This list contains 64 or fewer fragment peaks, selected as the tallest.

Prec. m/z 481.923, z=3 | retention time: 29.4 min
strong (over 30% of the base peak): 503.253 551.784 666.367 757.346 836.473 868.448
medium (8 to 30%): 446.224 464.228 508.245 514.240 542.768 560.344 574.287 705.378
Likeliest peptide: ELVPHYLQESTK 90%
Monoisotopic mass: 1442.7405 Da
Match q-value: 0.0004
Annotated peaks: 446.224 is y4-H2O+, 464.228 is y4+, 503.253 is y8++, 542.768 is y9-H2O++, 551.784 is y9++, 574.287 is y5-H2O+, 705.378 is y6+, 868.448 is y7+

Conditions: In terms of species, the sample is from Arabidopsis thaliana. Sample conditions: strain: Col-0; time: 2.5 weeks growth; medium: soil, 16 hour photoperiod. Peptides were produced with trypsin as the protease. Measurements were performed with Q Exactive as the instrument.